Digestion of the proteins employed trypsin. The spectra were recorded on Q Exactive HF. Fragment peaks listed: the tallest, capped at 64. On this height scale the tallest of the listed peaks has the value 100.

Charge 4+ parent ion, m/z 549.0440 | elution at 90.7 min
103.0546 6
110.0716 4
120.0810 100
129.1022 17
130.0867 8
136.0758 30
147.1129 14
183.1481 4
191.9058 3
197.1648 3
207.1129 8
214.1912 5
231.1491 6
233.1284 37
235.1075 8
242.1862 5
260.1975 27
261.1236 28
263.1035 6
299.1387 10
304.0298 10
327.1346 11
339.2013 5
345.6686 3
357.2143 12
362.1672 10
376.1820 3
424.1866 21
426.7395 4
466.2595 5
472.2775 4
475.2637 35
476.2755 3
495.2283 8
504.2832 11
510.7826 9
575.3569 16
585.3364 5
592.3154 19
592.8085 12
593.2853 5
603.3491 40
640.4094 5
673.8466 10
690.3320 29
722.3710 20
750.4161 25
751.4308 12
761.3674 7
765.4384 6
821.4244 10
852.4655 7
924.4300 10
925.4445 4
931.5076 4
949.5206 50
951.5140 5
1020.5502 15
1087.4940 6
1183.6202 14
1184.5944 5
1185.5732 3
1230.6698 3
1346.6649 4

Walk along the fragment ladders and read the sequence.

Precursor m/z = 549.0440, charge = 4+, neutral mass = 2192.147 Da.

y series, reading in from the C-terminus, initial value water plus a proton (19.018):
y1 147.1129: +128.0951 = K
y2 260.1975: +113.0846 = L/I
y4 472.2775: +212.0800 = maybe D + P; order not shown
y6 765.4384: +293.1609 = maybe H + R; order not shown
y7 852.4655: +87.0271 = S
y8 949.5206: +97.0551 = P
y9 1020.5502: +71.0296 = A
y10 1183.6202: +163.0700 = Y
y11 1346.6649: +163.0447 = Y
The gap from the last y ion to the whole peptide (MH+) is 846.49, which corresponds to residues left unassigned

b series, read from the N-terminus, starting from a proton (1.007):
b2 242.1862: +241.1789 = maybe K + L/I; order not shown
b3 357.2143: +115.0281 = D
b4 504.2832: +147.0689 = F
b5 603.3491: +99.0659 = V
b6 750.4161: +147.0670 = F

Joining the ladders at b 750.4161 and y 1346.6649: 97.08 = P

Combined: [241.1789 Da]DFVFPYYAPS[293.1609 Da][212.0800 Da]LK. These steps give only the mass of each gap. Mass does not tell L from I, so L stands for either.

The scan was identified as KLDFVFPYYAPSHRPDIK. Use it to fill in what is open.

KL weighs 241.179, for the gap of 241.1789.
HR weighs 293.160, for the gap of 293.1609.
PD weighs 212.080, for the gap of 212.0800.
Peptide mass: 2192.142 Da (calculated).

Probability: 99%
Fragment annotation: y1 at 147.1129, y2 at 260.1975, y4 at 472.2775, y6 at 765.4384, y7 at 852.4655, y7^2 at 426.7395, y8 at 949.5206, y8^2 at 475.2637, y9 at 1020.5502, y9^2 at 510.7826, y10 at 1183.6202, y10^2 at 592.3154, y11 at 1346.6649, y11^2 at 673.8466, y12^2 at 722.3710, b2 at 242.1862, b3 at 357.2143, b4 at 504.2832, b5 at 603.3491, b6 at 750.4161, y1-18 at 129.1022, y1-17 at 130.0867, y8-18 at 931.5076, y8-18^2 at 466.2595, b3-18 at 339.2013, b5-18 at 585.3364, a2 at 214.1912, a5 at 575.3569, internal YA-28 at 207.1129, internal PY-28 at 233.1284, internal YA at 235.1075, internal PY at 261.1236, internal DF at 263.1035, internal YY-28 at 299.1387, internal YY at 327.1346, internal PYY at 424.1866, internal PSHRPD at 690.3320, imm H at 110.0716, imm F at 120.0810, imm Y at 136.0758